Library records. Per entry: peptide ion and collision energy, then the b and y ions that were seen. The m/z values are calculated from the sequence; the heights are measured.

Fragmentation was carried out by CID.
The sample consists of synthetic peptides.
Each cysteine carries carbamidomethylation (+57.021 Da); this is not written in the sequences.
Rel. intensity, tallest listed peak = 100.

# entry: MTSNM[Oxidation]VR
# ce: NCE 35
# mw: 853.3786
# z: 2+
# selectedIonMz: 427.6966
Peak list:
[175.119,13%] = y1
[233.095,36%] = b2
[274.187,8%] = y2
[311.652,10%] = y5^2
[320.127,10%] = b3
[362.176,10%] = y6^2
[421.223,41%] = y3
[434.170,8%] = b4
[535.266,15%] = y4
[581.206,5%] = b5
[622.298,100%] = y5
[680.274,5%] = b6
[723.345,36%] = y6
$$$$

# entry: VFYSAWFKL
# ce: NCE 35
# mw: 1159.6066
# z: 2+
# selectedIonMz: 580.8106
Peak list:
[247.144,25%] = b2
[260.197,9%] = y2
[407.265,10%] = y3
[410.207,9%] = b3
[457.742,8%] = y7^2
[497.239,5%] = b4
[515.263,36%] = b8^2
[531.276,6%] = y8^2
[568.277,11%] = b5
[593.345,13%] = y4
[664.382,9%] = y5
[751.414,27%] = y6
[754.356,18%] = b6
[901.424,35%] = b7
[914.477,100%] = y7
[1029.519,21%] = b8
[1061.546,5%] = y8
$$$$

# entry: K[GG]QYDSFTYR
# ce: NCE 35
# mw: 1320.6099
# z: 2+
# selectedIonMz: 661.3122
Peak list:
[337.169,2%] = y5^2
[338.182,5%] = y2
[371.204,15%] = b2
[439.230,11%] = y3
[534.267,14%] = b3
[586.298,11%] = y4
[649.294,9%] = b4
[673.330,32%] = y5
[736.326,3%] = b5
[788.357,29%] = y6
[883.394,5%] = b6
[951.421,100%] = y7
[984.442,4%] = b7
[1079.479,10%] = y8
[1147.505,3%] = b8
$$$$

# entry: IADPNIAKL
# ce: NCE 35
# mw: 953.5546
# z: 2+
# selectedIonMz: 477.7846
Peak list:
[185.128,28%] = b2
[260.197,12%] = y2
[300.155,32%] = b3
[328.211,3%] = y6^2
[331.234,12%] = y3
[385.724,17%] = y7^2
[397.208,1%] = b4
[412.237,15%] = b8^2
[421.243,6%] = y8^2
[444.318,2%] = y4
[511.251,2%] = b5
[558.361,2%] = y5
[624.335,12%] = b6
[655.414,59%] = y6
[695.372,28%] = b7
[770.441,100%] = y7
[823.467,7%] = b8
[841.478,19%] = y8
$$$$

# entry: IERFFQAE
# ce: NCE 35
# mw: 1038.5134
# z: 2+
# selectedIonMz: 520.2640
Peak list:
[148.060,5%] = y1
[219.098,50%] = y2
[243.134,10%] = b2
[347.156,13%] = y3
[399.235,18%] = b3
[411.219,15%] = b6^2
[446.737,61%] = b7^2
[463.722,8%] = y7^2
[494.225,11%] = y4
[546.303,10%] = b4
[641.293,11%] = y5
[693.372,32%] = b5
[797.394,21%] = y6
[821.430,100%] = b6
[892.468,54%] = b7
[926.437,4%] = y7
$$$$

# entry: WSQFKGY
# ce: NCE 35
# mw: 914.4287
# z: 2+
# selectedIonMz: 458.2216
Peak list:
[182.081,40%] = y1
[239.103,36%] = y2
[257.637,5%] = y4^2
[274.119,39%] = b2
[321.666,7%] = y5^2
[365.182,2%] = y6^2
[367.198,47%] = y3
[402.177,8%] = b3
[514.266,67%] = y4
[549.246,7%] = b4
[642.325,100%] = y5
[677.341,10%] = b5
[729.357,51%] = y6
[734.362,25%] = b6
$$$$

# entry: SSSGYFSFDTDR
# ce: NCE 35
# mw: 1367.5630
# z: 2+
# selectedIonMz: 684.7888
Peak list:
[290.146,6%] = y2
[319.125,2%] = b4
[391.194,8%] = y3
[482.188,15%] = b5
[506.221,22%] = y4
[525.730,2%] = y8^2
[554.241,2%] = y9^2
[629.257,13%] = b6
[641.273,2%] = y11^2
[653.289,28%] = y5
[716.289,4%] = b7
[740.321,74%] = y6
[863.357,4%] = b8
[887.389,100%] = y7
[978.384,4%] = b9
[1050.453,13%] = y8
[1079.432,1%] = b10
[1107.474,16%] = y9
[1194.459,10%] = b11
$$$$

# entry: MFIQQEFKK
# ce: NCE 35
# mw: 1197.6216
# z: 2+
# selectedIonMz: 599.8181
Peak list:
[275.208,7%] = y2
[276.163,6%] = y4^2
[279.116,54%] = b2
[392.200,15%] = b3
[404.222,4%] = y6^2
[422.276,18%] = y3
[460.764,74%] = y7^2
[520.259,5%] = b4
[534.298,67%] = y8^2
[551.319,18%] = y4
[648.317,6%] = b5
[679.377,41%] = y5
[777.360,11%] = b6
[807.436,74%] = y6
[920.520,100%] = y7
[924.428,14%] = b7
[1052.523,7%] = b8
[1067.588,18%] = y8
$$$$

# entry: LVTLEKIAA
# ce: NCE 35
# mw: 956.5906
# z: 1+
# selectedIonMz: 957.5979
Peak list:
[402.271,2%] = y4
[427.292,2%] = b4
[531.314,2%] = y5
[556.334,10%] = b5
[644.398,1%] = y6
[684.429,12%] = b6
[745.445,4%] = y7
[797.513,84%] = b7
[844.514,2%] = y8
[868.550,100%] = b8
$$$$

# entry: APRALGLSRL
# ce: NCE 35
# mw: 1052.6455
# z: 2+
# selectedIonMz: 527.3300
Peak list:
[325.198,8%] = b3
[375.235,8%] = y3
[396.235,25%] = b4
[443.285,33%] = y8^2
[461.783,100%] = b9^2
[509.319,42%] = b5
[545.341,25%] = y5
[658.425,17%] = y6
[679.425,42%] = b7
[729.462,42%] = y7
[766.457,17%] = b8
[922.558,17%] = b9
$$$$

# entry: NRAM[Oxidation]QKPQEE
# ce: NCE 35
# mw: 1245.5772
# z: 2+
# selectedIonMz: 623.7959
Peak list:
[271.151,6%] = b2
[277.103,2%] = y2
[342.188,3%] = b3
[405.162,2%] = y3
[485.748,8%] = b8^2
[488.724,1%] = y8^2
[489.224,10%] = b4
[502.214,79%] = y4
[550.269,42%] = b9^2
[566.774,5%] = y9^2
[617.282,6%] = b5
[630.309,2%] = y5
[745.377,100%] = b6
[758.368,4%] = y6
[842.430,2%] = b7
[905.403,2%] = y7
[970.489,3%] = b8
[976.440,6%] = y8
$$$$

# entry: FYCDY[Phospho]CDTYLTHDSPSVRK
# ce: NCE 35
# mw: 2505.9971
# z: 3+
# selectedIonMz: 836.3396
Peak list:
[293.687,1%] = y5^2
[311.139,7%] = b2
[337.203,1%] = y6^2
[394.717,1%] = y7^2
[463.246,2%] = y8^2
[471.170,8%] = b3
[489.314,3%] = y4
[513.770,5%] = y9^2
[570.312,11%] = y10^2
[586.367,9%] = y5
[651.844,5%] = y11^2
[673.399,22%] = y6
[702.367,15%] = y12^2
[759.881,6%] = y13^2
[829.226,1%] = b5
[839.896,1%] = y14^2
[860.296,2%] = b12^2
[917.810,12%] = b13^2
[925.485,5%] = y8
[961.326,27%] = b14^2
[989.257,1%] = b6
[1009.852,8%] = b15^2
[1018.925,39%] = y16^2
[1026.533,9%] = y9
[1053.368,3%] = b16^2
[1098.940,100%] = y17^2
[1102.902,7%] = b17^2
[1104.284,10%] = b7
[1139.617,1%] = y10
[1180.472,12%] = y18^2
[1205.332,1%] = b8
[1368.395,5%] = b9
[1403.728,2%] = y12
[1481.479,1%] = b10
$$$$

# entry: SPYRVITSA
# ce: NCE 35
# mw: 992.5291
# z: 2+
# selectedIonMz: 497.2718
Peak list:
[177.087,19%] = y2
[185.092,4%] = b2
[278.135,33%] = y3
[348.155,2%] = b3
[358.708,4%] = b6^2
[391.219,5%] = y4
[405.229,4%] = y7^2
[409.232,19%] = b7^2
[452.748,44%] = b8^2
[453.756,10%] = y8^2
[490.287,1%] = y5
[504.257,4%] = b4
[603.325,12%] = b5
[646.388,4%] = y6
[716.409,100%] = b6
[809.452,8%] = y7
[817.457,48%] = b7
[904.489,3%] = b8
$$$$